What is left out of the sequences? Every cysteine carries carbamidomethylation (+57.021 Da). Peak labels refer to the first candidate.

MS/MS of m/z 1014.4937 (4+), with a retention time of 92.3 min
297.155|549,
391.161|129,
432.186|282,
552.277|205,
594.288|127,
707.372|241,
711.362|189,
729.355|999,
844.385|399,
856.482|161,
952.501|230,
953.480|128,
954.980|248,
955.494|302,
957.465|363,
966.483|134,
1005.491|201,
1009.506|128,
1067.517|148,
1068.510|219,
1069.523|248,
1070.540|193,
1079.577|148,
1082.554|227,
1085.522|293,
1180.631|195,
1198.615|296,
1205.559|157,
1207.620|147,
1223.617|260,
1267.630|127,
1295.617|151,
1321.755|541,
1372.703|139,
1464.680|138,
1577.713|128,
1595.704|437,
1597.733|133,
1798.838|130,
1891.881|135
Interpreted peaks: 729.36 y6, 297.16 internal-PAQ, 1595.70 b14, 844.39 y7, 957.47 y8, 1198.62 y10, 1085.52 y9, 432.19 y3, 954.98 y17++, 1069.52 y9-NH3 13C, 1082.55 y20++, 1068.51 y9-NH3, 552.28 internal-PAQPGT, 1067.52 y9-H2O, 1464.68 b13, 1891.88 b17, 391.16 b3, 1577.71 b14-H2O
Peptide matches:
1. FDQPDDFKGVN(+0.98)VTMPAQPGTPPLSSTQLQIDPSLHEF, 0.75
2. FDQPDDFKGVNVTMPAQPGTPPLSSTQLQIDPSLHEF at M+1, 0.10
A deamidated peptide is hard to tell from a heavier isotope of the unmodified one.
Source protein: Basement membrane-specific heparan sulfate proteoglycan core protein (HSPG2, P98160) | Position in protein: 544-580 | Organism: Homo sapiens | Neutral mass: 4053.946 Da

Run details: The sample was obtained from Homo sapiens. Proteomic comparison of early stage (IA/IB) lung adenocarcinoma tumor tissue with matched adjacent non-malignant lung tissue from current or former smokers, 38 paired samples. Each sample was analysed in triplicate LC-MS/MS runs in randomized blocks; proteins were related to clinicopathological variables and survival. Spectra were acquired by HCD fragmentation.